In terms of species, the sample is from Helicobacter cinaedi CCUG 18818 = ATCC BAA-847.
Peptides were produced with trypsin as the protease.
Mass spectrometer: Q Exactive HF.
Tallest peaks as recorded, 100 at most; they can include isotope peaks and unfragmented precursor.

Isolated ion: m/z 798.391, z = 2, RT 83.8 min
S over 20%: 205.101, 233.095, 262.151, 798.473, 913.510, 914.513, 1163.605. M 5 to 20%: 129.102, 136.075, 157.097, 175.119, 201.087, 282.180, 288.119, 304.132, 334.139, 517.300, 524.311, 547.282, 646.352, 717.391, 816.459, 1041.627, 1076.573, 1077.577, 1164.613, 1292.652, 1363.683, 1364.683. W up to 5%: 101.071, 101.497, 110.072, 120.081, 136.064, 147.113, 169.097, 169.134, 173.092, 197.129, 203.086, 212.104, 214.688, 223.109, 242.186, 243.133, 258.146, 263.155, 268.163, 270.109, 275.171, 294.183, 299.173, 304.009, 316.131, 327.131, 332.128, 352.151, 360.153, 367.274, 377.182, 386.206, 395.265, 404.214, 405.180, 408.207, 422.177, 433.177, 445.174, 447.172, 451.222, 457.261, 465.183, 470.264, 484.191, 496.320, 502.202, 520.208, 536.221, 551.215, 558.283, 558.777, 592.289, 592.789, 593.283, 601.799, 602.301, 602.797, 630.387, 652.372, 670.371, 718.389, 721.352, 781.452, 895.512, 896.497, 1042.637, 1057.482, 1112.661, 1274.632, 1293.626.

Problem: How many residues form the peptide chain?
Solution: Length: 15 residues.

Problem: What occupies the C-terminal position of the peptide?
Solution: R = arginine.

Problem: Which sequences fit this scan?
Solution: TMAESYPVAVGIDSR
Match confidence: secure

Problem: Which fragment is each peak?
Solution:
* 913.510 = y9
* 914.513 = y9 M+1
* 262.151 = y2
* 205.101 = a2
* 1163.605 = y11
* 233.095 = b2
* 1076.573 = y10
* 157.097 = VG internal
* 547.282 = y5
* 1164.613 = y11 M+1
* 1363.683 = y13
* 717.391 = y7
* 304.132 = b3
* 129.102 = VG-CO internal
* 1292.652 = y12
* 1077.577 = y10 M+1
* 646.352 = y6
* 201.087 = AE internal
* 136.075 = immonium Y
* 816.459 = y8
* 288.119 = AES internal
* 1364.683 = y13 M+1
* 175.119 = y1
* 270.109 = AES-H2O internal
* 433.177 = b4
* 332.128 = MAE internal
* 718.389 = y7 M+1
* 405.180 = a4
* 169.134 = PV-CO internal
* 457.261 = y9++
* 502.202 = b5-H2O
* 197.129 = PV internal
* 377.182 = y3
* 203.086 = MA internal
* 263.155 = y2 M+1
* 1274.632 = y12-H2O
* 520.208 = b5
* 173.092 = AE-CO internal
* 360.153 = y3-NH3